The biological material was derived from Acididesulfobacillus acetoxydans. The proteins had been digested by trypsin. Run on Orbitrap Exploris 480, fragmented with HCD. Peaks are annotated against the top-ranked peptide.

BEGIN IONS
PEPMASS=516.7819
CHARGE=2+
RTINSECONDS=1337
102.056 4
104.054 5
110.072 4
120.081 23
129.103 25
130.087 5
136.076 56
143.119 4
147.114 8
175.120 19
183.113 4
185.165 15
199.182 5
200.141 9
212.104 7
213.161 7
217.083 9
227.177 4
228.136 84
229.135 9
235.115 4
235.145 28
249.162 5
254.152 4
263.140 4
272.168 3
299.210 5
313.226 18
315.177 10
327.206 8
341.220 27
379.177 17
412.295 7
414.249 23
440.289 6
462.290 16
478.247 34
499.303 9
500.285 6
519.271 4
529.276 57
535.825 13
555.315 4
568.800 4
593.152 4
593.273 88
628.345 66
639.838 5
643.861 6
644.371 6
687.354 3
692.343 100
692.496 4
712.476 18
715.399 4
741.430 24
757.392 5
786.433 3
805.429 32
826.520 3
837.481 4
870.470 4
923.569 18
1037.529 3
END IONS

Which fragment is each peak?
175.120	y1+
379.177	y3+
478.247	y4+
593.273	y5+
692.343	y6+
805.429	y7+
228.136	b3+
341.220	b4+
440.289	b5+
555.315	b6+
315.177	y3-CH4SO+
414.249	y4-CH4SO+
529.276	y5-CH4SO+
628.345	y6-CH4SO+
741.430	y7-CH4SO+
200.141	a3+
313.226	a4+
412.295	a5+
185.165	int LV-CO
199.182	int LL-CO
213.161	int LV
227.177	int LL
104.054	imm(M)

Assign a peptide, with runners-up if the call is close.
GGLLVDVGM(+15.99)R
Conf.: 99%

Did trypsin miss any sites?
No site was missed.

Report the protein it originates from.
4-hydroxy-3-methylbut-2-enyl diphosphate reductase (ispH, A0A8S0WGN4), residues 425 to 434.

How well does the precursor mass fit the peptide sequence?
Using the theoretical m/z of 516.7790, one obtains an error of +5.7 ppm.